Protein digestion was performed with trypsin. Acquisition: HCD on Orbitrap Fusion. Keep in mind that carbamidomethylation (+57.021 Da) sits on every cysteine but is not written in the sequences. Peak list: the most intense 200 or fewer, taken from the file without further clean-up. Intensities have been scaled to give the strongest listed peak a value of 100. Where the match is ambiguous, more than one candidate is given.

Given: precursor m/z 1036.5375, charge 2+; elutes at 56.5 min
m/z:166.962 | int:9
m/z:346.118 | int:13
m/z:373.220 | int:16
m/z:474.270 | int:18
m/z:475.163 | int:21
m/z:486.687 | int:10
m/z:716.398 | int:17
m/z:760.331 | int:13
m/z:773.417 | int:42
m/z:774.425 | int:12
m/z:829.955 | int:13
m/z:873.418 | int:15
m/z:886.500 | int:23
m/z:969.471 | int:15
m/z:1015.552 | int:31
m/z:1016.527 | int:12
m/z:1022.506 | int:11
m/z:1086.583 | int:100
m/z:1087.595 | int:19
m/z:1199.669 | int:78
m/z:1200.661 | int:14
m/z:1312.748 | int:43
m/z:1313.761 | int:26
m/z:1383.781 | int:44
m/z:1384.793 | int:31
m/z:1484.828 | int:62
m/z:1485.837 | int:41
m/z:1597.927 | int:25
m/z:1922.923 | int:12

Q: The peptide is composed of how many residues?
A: 19 residues.

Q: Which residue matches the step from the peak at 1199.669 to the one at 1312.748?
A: Gap of 113.079 observed, consistent with residue mass 113.084 for leucine or isoleucine (L/I).

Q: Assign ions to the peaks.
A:
| m/z | ion |
|---|---|
| 373.22 | y3+ |
| 474.27 | y4+ |
| 716.40 | y6+ |
| 773.42 | y7+ |
| 886.50 | y8+ |
| 1015.55 | y9+ |
| 1086.58 | y10+ |
| 1199.67 | y11+ |
| 1312.75 | y12+ |
| 1383.78 | y13+ |
| 1484.83 | y14+ |
| 1597.93 | y15+ |
| 346.12 | b3+ |
| 475.16 | b4+ |
| 760.33 | b7+ |
| 873.42 | b8+ |
| 969.47 | b9-NH3+ |
| 774.43 | y7+ isotope |
| 1087.60 | y10+ isotope |
| 1313.76 | y12+ isotope |
| 1384.79 | y13+ isotope |
| 1485.84 | y14+ isotope |

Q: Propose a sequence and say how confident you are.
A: {"CANELTALLAEIGELTPTR": "high"}

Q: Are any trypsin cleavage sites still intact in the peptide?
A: None were missed.

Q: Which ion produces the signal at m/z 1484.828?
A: The signal at m/z 1484.828 corresponds to y14+, namely the last 14 residues (TALLAEIGELTPTR), charge 1+.

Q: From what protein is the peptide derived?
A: Aspartyl/glutamyl-tRNA(Asn/Gln) amidotransferase subunit B (gatB, A0A0D8FYL8), residues 358 to 376.